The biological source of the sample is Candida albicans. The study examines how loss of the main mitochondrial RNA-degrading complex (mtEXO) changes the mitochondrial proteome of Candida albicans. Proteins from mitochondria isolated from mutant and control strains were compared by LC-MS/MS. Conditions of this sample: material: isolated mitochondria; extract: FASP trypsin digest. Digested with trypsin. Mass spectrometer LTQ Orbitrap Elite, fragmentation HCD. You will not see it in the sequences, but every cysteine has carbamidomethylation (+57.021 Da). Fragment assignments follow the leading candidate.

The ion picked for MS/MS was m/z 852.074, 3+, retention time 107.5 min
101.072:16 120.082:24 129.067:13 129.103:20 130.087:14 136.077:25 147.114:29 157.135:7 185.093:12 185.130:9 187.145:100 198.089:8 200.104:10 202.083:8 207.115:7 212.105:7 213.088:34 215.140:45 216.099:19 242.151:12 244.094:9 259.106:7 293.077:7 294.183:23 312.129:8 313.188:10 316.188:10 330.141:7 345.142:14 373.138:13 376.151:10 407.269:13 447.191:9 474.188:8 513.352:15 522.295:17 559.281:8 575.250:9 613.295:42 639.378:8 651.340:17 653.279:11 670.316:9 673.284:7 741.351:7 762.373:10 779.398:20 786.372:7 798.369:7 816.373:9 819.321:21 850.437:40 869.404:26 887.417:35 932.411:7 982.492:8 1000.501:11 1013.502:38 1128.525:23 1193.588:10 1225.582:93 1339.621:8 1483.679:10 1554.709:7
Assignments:
ion	m/z
y1+ +K	147.11
y2+ +F	294.18
y3+ +L	407.27
y4+ +D	522.30
y5+ +E	651.34
y6+ +Q	779.40
y7+ +A	850.44
y8+ +Y	1013.50
y9+ +D	1128.53
y10+ +P	1225.58
y10++	613.30
y11+ +N	1339.62
y11++	670.32
y13+ +GS	1483.68
y14+ +A	1554.71
b2+ +TL	215.14
b3+ +T	316.19
b5+ +NE	559.28
b8+ +EAG	816.37
b9+ +A	887.42
b10+ +L	1000.50
y1-H2O+	129.10
y1-NH3+	130.09
y6-NH3+	762.37
b7-H2O+	741.35
b8-H2O+	798.37
b9-H2O+	869.40
b10-H2O+	982.49
a2+	187.15
AG internal	129.07
AL-CO internal	157.14
PD-CO internal	185.09
AL internal	185.13
TN-H2O internal	198.09
AQ internal	200.10
SN internal	202.08
NP internal	212.11
PD internal	213.09
TN internal	216.10
GAL internal	242.15
NE internal	244.09
GSN internal	259.11
AGAL internal	313.19
AGSN internal	330.14
TNE internal	345.14
NEE internal	373.14
PDY internal	376.15
PDYA internal	447.19
TNEE internal	474.19
PDYAQ internal	575.25
immonium Q	101.07
immonium F	120.08
immonium Y	136.08
Shortlist:
* TLTNEEAGALAGSNPDYAQEDLFK (99%)
PTMs: none
Molecular formula: C110H168N28O42
Intensity explained: 90%
Bonds covered: 18 of 23
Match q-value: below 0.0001
Observed mass: 2553.200 Da
Order not fixed by the main ion series: T1-L2, N4-E5, E6-G8, G12-S13